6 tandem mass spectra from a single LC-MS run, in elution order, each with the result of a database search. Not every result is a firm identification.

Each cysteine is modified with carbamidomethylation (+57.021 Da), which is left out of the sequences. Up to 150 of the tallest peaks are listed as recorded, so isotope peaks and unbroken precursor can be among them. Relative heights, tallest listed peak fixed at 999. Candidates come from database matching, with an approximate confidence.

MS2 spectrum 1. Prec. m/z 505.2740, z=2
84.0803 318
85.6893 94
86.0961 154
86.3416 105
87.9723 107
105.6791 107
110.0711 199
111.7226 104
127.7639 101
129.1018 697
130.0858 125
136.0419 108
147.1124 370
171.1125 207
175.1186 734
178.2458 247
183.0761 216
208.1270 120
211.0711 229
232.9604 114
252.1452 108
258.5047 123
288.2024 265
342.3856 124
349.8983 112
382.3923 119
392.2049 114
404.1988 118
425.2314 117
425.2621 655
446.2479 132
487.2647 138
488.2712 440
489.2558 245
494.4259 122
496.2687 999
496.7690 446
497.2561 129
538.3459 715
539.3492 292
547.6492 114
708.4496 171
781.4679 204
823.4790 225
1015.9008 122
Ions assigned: imm. K-NH3 = 84.0803, imm. L/I = 86.0961, imm. H = 110.0711, y1 = 175.1186, b2-H2O = 211.0711, y2 = 288.2024, y3 = 425.2621, precursor-H2O²⁺ = 496.2687, precursor-H2O²⁺+i = 496.7690, y4 = 538.3459, y4+i = 539.3492, y6 = 781.4679
Leading candidate: (ac)-ADDKLHIR
Reliability: 0.75
Other possibilities: ADDK(ac)LHIR, probability 0.20
The doubt is over which residue is modified.

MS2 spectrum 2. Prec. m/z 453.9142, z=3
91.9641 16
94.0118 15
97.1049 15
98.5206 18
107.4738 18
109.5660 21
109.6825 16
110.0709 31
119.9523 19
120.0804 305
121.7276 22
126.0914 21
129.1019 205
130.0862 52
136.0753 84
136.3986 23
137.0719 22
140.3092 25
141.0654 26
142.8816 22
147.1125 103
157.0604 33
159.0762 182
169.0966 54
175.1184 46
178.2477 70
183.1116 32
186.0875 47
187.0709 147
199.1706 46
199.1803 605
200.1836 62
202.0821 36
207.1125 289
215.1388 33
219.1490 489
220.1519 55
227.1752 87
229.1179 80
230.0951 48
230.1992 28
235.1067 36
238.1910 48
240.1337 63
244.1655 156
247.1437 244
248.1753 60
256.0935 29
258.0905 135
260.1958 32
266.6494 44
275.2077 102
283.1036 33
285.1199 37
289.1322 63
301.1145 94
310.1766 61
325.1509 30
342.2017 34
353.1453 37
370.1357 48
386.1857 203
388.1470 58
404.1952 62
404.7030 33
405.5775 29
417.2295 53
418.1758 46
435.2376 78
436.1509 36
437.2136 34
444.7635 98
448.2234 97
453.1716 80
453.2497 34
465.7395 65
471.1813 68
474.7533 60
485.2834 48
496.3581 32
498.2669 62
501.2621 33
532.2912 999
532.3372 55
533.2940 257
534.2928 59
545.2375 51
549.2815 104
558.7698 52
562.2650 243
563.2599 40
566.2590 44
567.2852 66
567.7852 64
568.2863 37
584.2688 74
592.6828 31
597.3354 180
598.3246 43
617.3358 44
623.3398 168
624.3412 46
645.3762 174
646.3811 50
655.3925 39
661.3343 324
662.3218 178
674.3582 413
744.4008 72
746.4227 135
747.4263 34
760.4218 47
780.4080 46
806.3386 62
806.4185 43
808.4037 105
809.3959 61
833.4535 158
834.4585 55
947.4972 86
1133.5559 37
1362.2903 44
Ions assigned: y1-H2O = 129.1019, y1-NH3 = 130.0862, y1 = 147.1125, a2 = 199.1803, a2+i = 200.1836, b2 = 227.1752, y4²⁺ = 266.6494, y2 = 275.2077, DAN internal = 301.1145, b3 = 342.2017, PCK internal = 386.1857, DANS internal = 388.1470, y7²⁺ = 417.2295, y3 = 435.2376, y8-NH3²⁺ = 465.7395, y9-NH3²⁺ = 501.2621, y4 = 532.2912, y4+i = 533.2940, y4+2i = 534.2928, y10-NH3²⁺ = 558.7698, y10²⁺ = 567.2852, y10²⁺+i = 567.7852, y10²⁺+2i = 568.2863, y5 = 645.3762, y5+i = 646.3811, y6 = 746.4227, y6+i = 747.4263, y7 = 833.4535, y7+i = 834.4585, y8 = 947.4972, y10 = 1133.5559
Leading candidate: LIDANSTIPCKK
Reliability: 0.99
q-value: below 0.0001; Protein: Chaperone protein DnaK (dnaK, A0A2G8I9B2); Residues: 406-417

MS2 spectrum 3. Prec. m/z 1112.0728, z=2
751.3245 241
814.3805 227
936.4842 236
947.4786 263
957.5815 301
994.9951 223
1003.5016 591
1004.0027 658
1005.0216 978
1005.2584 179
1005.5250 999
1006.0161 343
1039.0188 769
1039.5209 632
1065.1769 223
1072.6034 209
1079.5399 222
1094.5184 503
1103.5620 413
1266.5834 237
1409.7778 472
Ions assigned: b7 = 814.3805, y16²⁺ = 936.4842, y8 = 957.5815, b17-NH3²⁺ = 994.9951, b17²⁺ = 1003.5016, b17²⁺+i = 1004.0027, y17²⁺ = 1005.0216, y17²⁺+i = 1005.5250, b18²⁺ = 1039.0188, b18²⁺+i = 1039.5209, y9 = 1072.6034, precursor-NH3²⁺ = 1103.5620, b11 = 1266.5834, y12 = 1409.7778
Leading candidate: VDHLGYESHIDKEQQLLAK
Reliability: 0.90
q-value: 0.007

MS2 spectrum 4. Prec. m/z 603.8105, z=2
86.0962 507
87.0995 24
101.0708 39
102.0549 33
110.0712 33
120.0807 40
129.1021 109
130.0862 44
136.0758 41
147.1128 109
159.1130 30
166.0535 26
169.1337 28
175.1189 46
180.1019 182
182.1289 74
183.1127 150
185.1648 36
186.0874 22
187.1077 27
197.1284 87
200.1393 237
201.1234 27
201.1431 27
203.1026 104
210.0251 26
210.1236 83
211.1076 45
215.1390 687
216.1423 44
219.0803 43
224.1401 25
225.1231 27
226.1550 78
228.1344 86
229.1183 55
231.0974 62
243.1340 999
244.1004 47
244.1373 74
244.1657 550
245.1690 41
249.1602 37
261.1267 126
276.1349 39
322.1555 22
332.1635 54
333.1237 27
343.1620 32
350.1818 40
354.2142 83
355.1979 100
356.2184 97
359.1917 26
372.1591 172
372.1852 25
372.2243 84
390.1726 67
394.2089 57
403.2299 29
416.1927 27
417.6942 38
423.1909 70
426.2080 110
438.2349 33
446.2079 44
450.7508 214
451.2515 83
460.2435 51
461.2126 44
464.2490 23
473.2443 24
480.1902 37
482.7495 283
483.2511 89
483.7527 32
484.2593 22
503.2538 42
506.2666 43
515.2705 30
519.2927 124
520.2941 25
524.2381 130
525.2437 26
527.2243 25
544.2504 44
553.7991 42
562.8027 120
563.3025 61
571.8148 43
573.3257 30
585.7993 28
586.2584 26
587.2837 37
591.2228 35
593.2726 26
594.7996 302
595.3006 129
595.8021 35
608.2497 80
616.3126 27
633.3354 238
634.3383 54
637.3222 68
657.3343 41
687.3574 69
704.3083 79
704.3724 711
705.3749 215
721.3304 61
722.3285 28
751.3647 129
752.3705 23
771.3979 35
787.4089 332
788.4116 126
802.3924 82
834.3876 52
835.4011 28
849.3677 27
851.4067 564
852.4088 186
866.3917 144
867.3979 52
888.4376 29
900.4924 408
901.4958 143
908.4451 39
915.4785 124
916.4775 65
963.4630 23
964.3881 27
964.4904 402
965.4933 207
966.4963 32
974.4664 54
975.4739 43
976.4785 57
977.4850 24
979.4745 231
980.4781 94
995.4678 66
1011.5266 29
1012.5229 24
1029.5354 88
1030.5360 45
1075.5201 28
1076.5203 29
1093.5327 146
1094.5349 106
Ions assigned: imm. L/I = 86.0962, imm. L/I+i = 87.0995, imm. Q = 101.0708, imm. E = 102.0549, imm. F = 120.0807, y1-H2O = 129.1021, y1-NH3 = 130.0862, y1 = 147.1128, AN internal = 186.0874, a2 = 215.1390, a2+i = 216.1423, M(ox)A internal = 219.0803, b2-H2O = 225.1231, y2-H2O = 226.1550, b2 = 243.1340, b2+i = 244.1373, y2 = 244.1657, y2+i = 245.1690, IM(ox) internal = 261.1267, FQ internal = 276.1349, IM(ox)A internal = 332.1635, M(ox)AN internal = 333.1237, y3-H2O = 354.2142, y3-NH3 = 355.1979, b3 = 356.2184, EIM(ox)-H2O internal = 372.1591, y3 = 372.2243, EIM(ox) internal = 390.1726, y7-CH4SO²⁺ = 394.2089, y7-NH3²⁺ = 417.6942, y7²⁺ = 426.2080, IM(ox)AN internal = 446.2079, y8-CH4SO²⁺ = 450.7508, y8-CH4SO²⁺+i = 451.2515, ANFQ internal = 461.2126, M(ox)ANF internal = 480.1902, y8²⁺ = 482.7495, y8²⁺+i = 483.2511, y8²⁺+2i = 483.7527, b4 = 503.2538, y4 = 519.2927, y4+i = 520.2941, precursor-CH4SO²⁺ = 571.8148, y5-NH3 = 616.3126, y5 = 633.3354, y5+i = 634.3383, y6 = 704.3724, y6+i = 705.3749, b7-CH4SO = 771.3979, y7-CH4SO = 787.4089, y7-CH4SO+i = 788.4116, y7-NH3 = 834.3876, b7 = 835.4011, y7 = 851.4067, y7+i = 852.4088, y8-CH4SO = 900.4924, y8-CH4SO+i = 901.4958, b8 = 963.4630, y8 = 964.4904, y8+i = 965.4933, y8+2i = 966.4963, y9-CH4SO = 1029.5354, y9-CH4SO+i = 1030.5360, y9-H2O = 1075.5201, y9-H2O+i = 1076.5203, y9 = 1093.5327, y9+i = 1094.5349
Leading candidate: IEIM(ox)ANFQPK
Reliability: 0.99
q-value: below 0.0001; Protein: Glucose-6-phosphate isomerase (pgi, A0A2G9IE43); Residues: 267-276
Likely interfering peptide: QVLDNLTM(ox)EK (2+), giving b2 = 228.1344, y3 = 423.1909, y4 = 524.2381, y5 = 637.3222, y6 = 751.3647, y7 = 866.3917, y8 = 979.4745

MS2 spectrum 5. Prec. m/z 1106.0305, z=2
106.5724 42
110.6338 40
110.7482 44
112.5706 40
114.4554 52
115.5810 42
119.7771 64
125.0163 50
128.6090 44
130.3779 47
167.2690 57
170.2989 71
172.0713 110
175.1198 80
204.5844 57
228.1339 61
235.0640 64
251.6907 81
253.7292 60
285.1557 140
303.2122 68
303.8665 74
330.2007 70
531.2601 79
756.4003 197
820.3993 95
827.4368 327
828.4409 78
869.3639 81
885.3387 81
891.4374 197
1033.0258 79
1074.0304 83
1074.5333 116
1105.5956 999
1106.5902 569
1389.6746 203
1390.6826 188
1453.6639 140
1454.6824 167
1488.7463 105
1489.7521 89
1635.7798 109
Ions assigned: b2 = 172.0713, y1 = 175.1198, b3 = 285.1557, y2 = 303.2122, y7-CH4SO = 756.4003, y7 = 820.3993, y8-CH4SO = 827.4368, y8-CH4SO+i = 828.4409, y8 = 891.4374, precursor-CH4SO²⁺ = 1074.0304, precursor-CH4SO²⁺+i = 1074.5333, y13-CH4SO = 1389.6746, y13-CH4SO+i = 1390.6826, y13 = 1453.6639, y14-CH4SO = 1488.7463, y14-CH4SO+i = 1489.7521, y15-CH4SO = 1635.7798
Leading candidate: GNLQVM(ox)VGNLYDAPGM(ox)ESKR
Reliability: 0.90
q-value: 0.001

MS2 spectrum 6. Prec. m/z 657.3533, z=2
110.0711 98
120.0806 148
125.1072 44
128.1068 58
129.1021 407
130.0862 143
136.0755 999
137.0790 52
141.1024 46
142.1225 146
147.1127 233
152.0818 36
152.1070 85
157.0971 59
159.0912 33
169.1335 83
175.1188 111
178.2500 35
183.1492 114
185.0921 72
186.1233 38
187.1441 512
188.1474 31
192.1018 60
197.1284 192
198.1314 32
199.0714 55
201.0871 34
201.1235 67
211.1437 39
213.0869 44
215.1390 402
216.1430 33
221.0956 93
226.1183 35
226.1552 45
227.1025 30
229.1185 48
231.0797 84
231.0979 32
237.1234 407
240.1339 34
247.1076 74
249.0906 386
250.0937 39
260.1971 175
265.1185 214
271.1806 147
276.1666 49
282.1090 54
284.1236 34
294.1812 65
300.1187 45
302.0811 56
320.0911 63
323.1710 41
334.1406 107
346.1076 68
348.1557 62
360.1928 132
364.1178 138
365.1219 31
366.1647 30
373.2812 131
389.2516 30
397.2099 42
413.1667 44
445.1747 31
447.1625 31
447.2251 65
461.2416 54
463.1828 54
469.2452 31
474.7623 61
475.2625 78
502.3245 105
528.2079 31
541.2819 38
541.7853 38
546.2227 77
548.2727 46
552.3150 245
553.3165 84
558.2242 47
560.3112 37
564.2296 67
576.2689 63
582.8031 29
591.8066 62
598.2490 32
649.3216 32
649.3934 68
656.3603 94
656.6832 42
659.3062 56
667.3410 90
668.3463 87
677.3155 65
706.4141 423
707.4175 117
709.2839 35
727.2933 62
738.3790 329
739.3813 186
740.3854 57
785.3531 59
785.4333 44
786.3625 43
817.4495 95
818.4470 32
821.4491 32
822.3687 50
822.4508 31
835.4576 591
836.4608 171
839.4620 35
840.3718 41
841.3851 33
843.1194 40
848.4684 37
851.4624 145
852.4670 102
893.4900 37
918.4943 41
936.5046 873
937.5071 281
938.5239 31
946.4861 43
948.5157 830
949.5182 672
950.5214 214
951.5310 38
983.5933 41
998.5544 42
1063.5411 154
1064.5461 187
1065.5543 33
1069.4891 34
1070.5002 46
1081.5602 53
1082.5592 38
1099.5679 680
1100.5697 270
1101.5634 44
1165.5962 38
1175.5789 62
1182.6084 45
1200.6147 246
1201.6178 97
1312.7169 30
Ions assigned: imm. F = 120.0806, y1-H2O = 129.1021, y1-NH3 = 130.0862, imm. Y = 136.0755, imm. Y+i = 137.0790, y1 = 147.1127, a2 = 187.1441, a2+i = 188.1474, b2-H2O = 197.1284, b2-H2O+i = 198.1314, TE-H2O internal = 213.0869, b2 = 215.1390, b2+i = 216.1430, TE internal = 231.0979, TY-CO internal = 237.1234, TY-H2O internal = 247.1076, y2 = 260.1971, TY internal = 265.1185, EGF internal = 334.1406, TYT-H2O internal = 348.1557, b3-H2O = 360.1928, TYT internal = 366.1647, y3 = 373.2812, GFEI internal = 447.2251, b4-H2O = 461.2416, EGFE internal = 463.1828, y4 = 502.3245, y9-H2O²⁺ = 541.2819, y9-H2O²⁺+i = 541.7853, y10-H2O²⁺ = 591.8066, y5 = 649.3934, y6 = 706.4141, y6+i = 707.4175, y7-H2O = 817.4495, y7-H2O+i = 818.4470, y7 = 835.4576, y7+i = 836.4608, y8-H2O = 918.4943, y8 = 936.5046, y8+i = 937.5071, y9-H2O = 1081.5602, y9-H2O+i = 1082.5592, y9 = 1099.5679, y9+i = 1100.5697, y9+2i = 1101.5634, y10-H2O = 1182.6084, y10 = 1200.6147, y10+i = 1201.6178
Leading candidate: LTYTEGFEILK
Reliability: 0.99
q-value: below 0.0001; Protein: Asparagine--tRNA ligase (asnS, A0A2M8TUD0); Residues: 388-398

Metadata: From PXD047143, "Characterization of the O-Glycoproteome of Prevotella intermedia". Sample source (organism): Prevotella intermedia ATCC 25611 = DSM 20706. Sample conditions: strain: ATCC 25611. The proteins underwent trypsin digestion. Recorded on Orbitrap Fusion Lumos.